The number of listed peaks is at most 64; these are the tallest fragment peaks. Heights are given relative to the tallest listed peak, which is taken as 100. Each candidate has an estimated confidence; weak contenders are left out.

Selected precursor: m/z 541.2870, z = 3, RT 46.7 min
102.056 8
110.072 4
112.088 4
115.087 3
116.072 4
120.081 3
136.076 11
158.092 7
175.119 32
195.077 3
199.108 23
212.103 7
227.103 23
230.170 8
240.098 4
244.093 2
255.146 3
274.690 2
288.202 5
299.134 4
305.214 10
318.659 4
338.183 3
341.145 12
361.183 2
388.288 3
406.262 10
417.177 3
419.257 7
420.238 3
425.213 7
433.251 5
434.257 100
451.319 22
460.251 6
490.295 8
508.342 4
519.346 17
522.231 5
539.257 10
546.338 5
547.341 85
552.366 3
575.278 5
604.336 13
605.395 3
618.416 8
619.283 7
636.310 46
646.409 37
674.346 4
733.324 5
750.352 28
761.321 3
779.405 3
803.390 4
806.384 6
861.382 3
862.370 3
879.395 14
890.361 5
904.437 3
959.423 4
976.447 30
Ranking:
1) [TMTpro]-EIVPENPNSYR (99%)
Chemical formula: C65[13C]7H113N17[15N]2O23 | Explained intensity: 78% | Bond coverage: 10 of 10 | Residues whose order the peaks leave open: none
Explained peaks:
102.056: immonium E
112.088: immonium R-NH3
136.076: immonium Y
158.092: y1-NH3
175.119: y1
199.108: internal PE-CO
212.103: internal NP
227.103: internal PE
244.093: internal EN
299.134: internal PNS
305.214: whole tag
318.659: y5^2
338.183: y2
341.145: internal PEN
406.262: a1
425.213: y3
434.257: b1
519.346: a2
522.231: y4-NH3
539.257: y4
547.341: b2
618.416: a3
619.283: y5-NH3
636.310: y5
646.409: b3
733.324: y6-NH3
750.352: y6
861.382: y7-H2O
862.370: y7-NH3
879.395: y7
959.423: y8-NH3
976.447: y8

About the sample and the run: The sample was prepared from Arabidopsis thaliana. Conditions of this sample: material: seedlings; medium: MS solid medium. The protein sample was treated with trypsin for digestion. Instrument: Q Exactive HF (fragmentation by HCD).